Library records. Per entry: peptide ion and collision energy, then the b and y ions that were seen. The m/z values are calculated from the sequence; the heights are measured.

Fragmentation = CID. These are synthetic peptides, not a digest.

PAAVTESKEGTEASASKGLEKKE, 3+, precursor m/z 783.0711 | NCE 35
240.134: 8 "b3"
267.150: 1 "y4(2+)"
276.155: 5 "y2"
339.203: 7 "b4"
352.203: 1 "y6(2+)"
404.250: 7 "y3"
416.250: 1 "y7(2+)"
440.250: 2 "b5"
457.235: 1 "b9(2+)"
459.766: 1 "y8(2+)"
495.285: 1 "y9(2+)"
533.293: 3 "y4"
536.269: 2 "b11(2+)"
538.801: 7 "y10(2+)"
569.293: 5 "b6"
574.320: 7 "y11(2+)"
600.791: 3 "b12(2+)"
636.309: 8 "b13(2+)"
646.377: 2 "y5"
656.325: 3 "b7"
689.365: 3 "y13(2+)"
703.398: 21 "y6"
715.344: 4 "b15(2+)"
717.875: 11 "y14(2+)"
758.860: 3 "b16(2+)"
822.907: 6 "b17(2+)"
831.493: 4 "y7"
846.444: 10 "y16(2+)"
851.418: 2 "b18(2+)"
889.960: 29 "y17(2+)"
907.960: 7 "b19(2+)"
913.463: 5 "b9"
918.525: 7 "y8"
954.481: 22 "y18(2+)"
970.484: 1 "b10"
972.481: 33 "b20(2+)"
989.563: 5 "y9"
1005.005: 100 "y19(2+)"
1036.529: 53 "b21(2+)"
1054.540: 36 "y20(2+)"
1071.532: 2 "b11"
1076.595: 8 "y10"
1090.058: 40 "y21(2+)"
1100.576: 2 "b22(2+)"
1125.577: 13 "y22(2+)"
1147.632: 5 "y11"
1200.574: 4 "b12"
1271.611: 2 "b13"
1276.674: 1 "y12"
1358.643: 1 "b14"
1377.722: 1 "y13"
1429.681: 2 "b15"
1434.743: 2 "y14"
1516.713: 1 "b16"
1563.786: 1 "y15"
1644.807: 1 "b17"

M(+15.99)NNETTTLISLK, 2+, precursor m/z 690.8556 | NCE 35
260.197: 6 "y2"
262.086: 19 "b2"
347.229: 100 "y3"
376.129: 13 "b3"
388.250: 1 "y7(2+)"
438.774: 1 "y8(2+)"
460.313: 44 "y4"
503.295: 2 "y9(2+)"
505.171: 38 "b4"
560.316: 2 "y10(2+)"
573.397: 27 "y5"
606.219: 10 "b5"
617.338: 1 "y11(2+)"
674.445: 36 "y6"
707.266: 3 "b6"
775.492: 47 "y7"
808.314: 2 "b7"
876.540: 100 "y8"
921.398: 10 "b8"
1005.583: 65 "y9"
1034.482: 31 "b9"
1119.626: 49 "y10"
1121.514: 7 "b10"
1233.668: 7 "y11"
1234.598: 6 "b11"

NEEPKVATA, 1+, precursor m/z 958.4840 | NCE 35
373.135: 4 "b3"
586.356: 95 "y6"
598.283: 2 "b5"
697.352: 100 "b6"
715.398: 9 "y7"
768.389: 42 "b7"
844.441: 9 "y8"
869.436: 59 "b8"

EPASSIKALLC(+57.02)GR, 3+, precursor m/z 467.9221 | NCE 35
175.119: 4 "y1"
196.589: 6 "y3(2+)"
227.103: 3 "b2"
232.140: 9 "y2"
253.131: 30 "y4(2+)"
298.140: 1 "b3"
309.673: 17 "y5(2+)"
345.192: 8 "y6(2+)"
357.195: 1 "b7(2+)"
385.172: 2 "b4"
392.171: 79 "y3"
409.239: 16 "y7(2+)"
449.256: 16 "b9(2+)"
505.255: 100 "y4"
509.297: 20 "y9(2+)"
552.813: 15 "y10(2+)"
585.288: 1 "b6"
588.332: 23 "y11(2+)"
614.324: 1 "b12(2+)"
618.339: 16 "y5"
636.858: 2 "y12(2+)"
689.376: 9 "y6"
713.383: 1 "b7"
784.420: 1 "b8"
817.471: 1 "y7"
897.504: 1 "b9"

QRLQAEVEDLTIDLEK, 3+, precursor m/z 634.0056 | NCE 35
195.123: 2 "y3(2+)"
276.155: 9 "y2"
285.167: 6 "b2"
299.177: 6 "b5(2+)"
309.179: 2 "y5(2+)"
389.239: 13 "y3"
398.251: 6 "b3"
413.233: 47 "b7(2+)"
416.245: 10 "y7(2+)"
477.754: 33 "b8(2+)"
504.266: 46 "y4"
526.310: 53 "b4"
535.267: 54 "b9(2+)"
538.280: 18 "y9(2+)"
587.814: 28 "y10(2+)"
591.809: 100 "b10(2+)"
597.347: 47 "b5"
617.350: 100 "y5"
642.333: 12 "b11(2+)"
652.335: 9 "y11(2+)"
687.854: 13 "y12(2+)"
698.875: 25 "b12(2+)"
718.398: 69 "y6"
726.389: 21 "b6"
756.389: 26 "b13(2+)"
808.425: 16 "y14(2+)"
812.931: 23 "b14(2+)"
825.458: 18 "b7"
831.482: 14 "y7"
877.452: 17 "b15(2+)"
886.475: 18 "y15(2+)"
946.509: 29 "y8"
954.500: 9 "b8"
1069.527: 3 "b9"
1075.552: 16 "y9"
1174.620: 4 "y10"
1182.611: 3 "b10"

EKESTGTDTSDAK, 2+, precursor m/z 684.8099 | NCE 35
218.150: 54 "y2"
258.145: 7 "b2"
333.177: 2 "y3"
369.169: 12 "y7(2+)"
387.187: 8 "b3"
420.209: 3 "y4"
474.219: 8 "b4"
521.257: 55 "y5"
575.267: 10 "b5"
576.239: 7 "b11(2+)"
611.757: 8 "b12(2+)"
620.289: 30 "y12(2+)"
632.289: 19 "b6"
636.284: 24 "y6"
733.336: 5 "b7"
737.331: 17 "y7"
794.353: 100 "y8"
848.363: 50 "b8"
895.400: 44 "y9"
982.432: 73 "y10"
1036.443: 6 "b10"
1111.475: 95 "y11"
1151.470: 72 "b11"
1222.507: 17 "b12"

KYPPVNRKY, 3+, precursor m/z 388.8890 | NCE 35
182.081: 2 "y1"
195.113: 1 "b3(2+)"
243.639: 1 "b4(2+)"
290.664: 1 "y4(2+)"
292.166: 3 "b2"
293.173: 1 "b5(2+)"
310.176: 1 "y2"
340.198: 1 "y5(2+)"
350.195: 1 "b6(2+)"
388.724: 1 "y6(2+)"
389.218: 1 "b3"
428.245: 1 "b7(2+)"
437.251: 100 "y7(2+)"
466.277: 1 "y3"
486.271: 2 "b4"
492.293: 1 "b8(2+)"
518.782: 39 "y8(2+)"
580.320: 5 "y4"
585.340: 1 "b5"
679.389: 1 "y5"
776.441: 4 "y6"
855.484: 1 "b7"
873.494: 1 "y7"

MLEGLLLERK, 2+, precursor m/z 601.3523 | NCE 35
245.132: 21 "b2"
303.214: 28 "y2"
329.716: 1 "y5(2+)"
374.174: 11 "b3"
386.258: 3 "y6(2+)"
414.769: 17 "y7(2+)"
431.196: 11 "b4"
432.257: 30 "y3"
479.290: 62 "y8(2+)"
528.299: 7 "b9(2+)"
535.832: 41 "y9(2+)"
544.280: 14 "b5"
545.341: 70 "y4"
657.364: 12 "b6"
658.425: 100 "y5"
770.448: 5 "b7"
771.509: 21 "y6"
828.530: 84 "y7"
899.491: 12 "b8"
957.573: 78 "y8"
1055.592: 16 "b9"
1070.657: 8 "y9"

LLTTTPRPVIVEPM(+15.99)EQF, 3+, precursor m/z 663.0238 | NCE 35
227.175: 4 "b2"
294.145: 6 "y2"
328.223: 3 "b3"
392.240: 2 "b7(2+)"
423.187: 2 "y3"
429.271: 2 "b4"
440.766: 1 "b8(2+)"
490.300: 3 "b9(2+)"
530.318: 13 "b5"
546.842: 14 "b10(2+)"
596.377: 27 "b11(2+)"
627.371: 4 "b6"
667.276: 3 "y5"
709.424: 2 "b13(2+)"
729.376: 23 "y12(2+)"
779.900: 9 "y13(2+)"
782.942: 24 "b14(2+)"
783.472: 24 "b7"
796.318: 13 "y6"
830.424: 11 "y14(2+)"
847.463: 31 "b15(2+)"
880.948: 51 "y15(2+)"
895.387: 7 "y7"
911.493: 100 "b16(2+)"
937.490: 2 "y16(2+)"
979.594: 1 "b9"
1008.471: 2 "y8"
1092.678: 3 "b10"
1107.539: 1 "y9"
1191.746: 1 "b11"
1204.592: 1 "y10"
1320.789: 3 "b12"

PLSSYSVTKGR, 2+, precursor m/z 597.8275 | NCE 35
175.119: 1 "y1"
211.144: 16 "b2"
232.140: 8 "y2"
298.176: 15 "b3"
324.195: 1 "y6(2+)"
360.235: 10 "y3"
385.208: 4 "b4"
405.727: 4 "y7(2+)"
449.243: 3 "y8(2+)"
461.283: 29 "y4"
482.261: 1 "b9(2+)"
492.759: 90 "y9(2+)"
548.271: 10 "b5"
549.301: 25 "y10(2+)"
560.352: 22 "y5"
635.304: 3 "b6"
647.383: 61 "y6"
734.372: 3 "b7"
810.447: 35 "y7"
835.420: 3 "b8"
897.479: 32 "y8"
963.515: 7 "b9"
984.511: 100 "y9"
1020.536: 3 "b10"
1097.595: 9 "y10"

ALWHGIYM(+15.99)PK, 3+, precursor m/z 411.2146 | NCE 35
147.113: 1 "y1"
185.128: 12 "b2"
244.166: 1 "y2"
254.637: 1 "b4(2+)"
283.148: 1 "b5(2+)"
334.178: 1 "y5(2+)"
339.690: 1 "b6(2+)"
362.689: 1 "y6(2+)"
371.208: 1 "b3"
391.201: 1 "y3"
421.221: 1 "b7(2+)"
431.218: 1 "y7(2+)"
494.739: 1 "b8(2+)"
508.267: 1 "b4"
524.258: 100 "y8(2+)"
543.266: 1 "b9(2+)"
554.264: 3 "y4"
565.288: 1 "b5"
580.800: 11 "y9(2+)"
667.348: 1 "y5"
678.372: 1 "b6"
724.370: 2 "y6"
841.436: 1 "b7"
988.471: 1 "b8"

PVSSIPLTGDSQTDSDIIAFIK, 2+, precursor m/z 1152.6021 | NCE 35
371.193: 2 "b4"
407.265: 2 "y3"
478.302: 4 "y4"
484.277: 8 "b5"
581.329: 1 "b6"
591.386: 2 "y5"
625.835: 1 "y11(2+)"
669.351: 1 "y12(2+)"
694.413: 1 "b7"
704.471: 3 "y6"
755.375: 1 "y14(2+)"
795.461: 2 "b8"
805.899: 1 "y15(2+)"
819.497: 1 "y7"
852.483: 1 "b9"
862.441: 1 "y16(2+)"
906.529: 7 "y8"
910.967: 36 "y17(2+)"
967.509: 9 "b10"
1011.026: 1 "y19(2+)"
1021.556: 4 "y9"
1054.542: 3 "b11"
1122.604: 6 "y10"
1182.600: 1 "b12"
1250.663: 3 "y11"
1283.648: 1 "b13"
1337.695: 16 "y12"
1398.675: 3 "b14"
1452.722: 5 "y13"
1485.707: 1 "b15"
1509.743: 20 "y14"
1600.734: 3 "b16"
1610.791: 15 "y15"
1713.818: 2 "b17"
1723.875: 3 "y16"
1820.928: 100 "y17"
1826.902: 2 "b18"
1897.939: 2 "b19"
1934.012: 1 "y18"

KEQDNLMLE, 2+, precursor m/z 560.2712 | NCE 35
251.119: 1 "b4(2+)"
258.145: 2 "b2"
261.145: 53 "y2"
308.140: 1 "b5(2+)"
386.203: 5 "b3"
392.185: 15 "y3"
430.203: 10 "b7(2+)"
486.745: 88 "b8(2+)"
501.230: 6 "b4"
505.269: 9 "y4"
615.273: 5 "b5"
619.312: 3 "y5"
728.357: 27 "b6"
734.339: 4 "y6"
859.398: 100 "b7"
862.398: 3 "y7"
972.482: 81 "b8"
991.440: 58 "y8"

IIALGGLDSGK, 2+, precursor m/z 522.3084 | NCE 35
147.113: 1 "y1"
204.134: 1 "y2"
227.175: 28 "b2"
260.142: 1 "y5(2+)"
288.653: 1 "y6(2+)"
291.166: 3 "y3"
298.213: 23 "b3"
317.164: 1 "y7(2+)"
373.706: 1 "y8(2+)"
406.193: 4 "y4"
409.224: 3 "y9(2+)"
411.297: 17 "b4"
465.766: 2 "y10(2+)"
468.318: 7 "b5"
525.340: 1 "b6"
576.299: 14 "y6"
633.320: 57 "y7"
638.424: 3 "b7"
746.404: 23 "y8"
753.451: 3 "b8"
817.441: 100 "y9"
840.483: 1 "b9"
897.504: 1 "b10"
930.525: 3 "y10"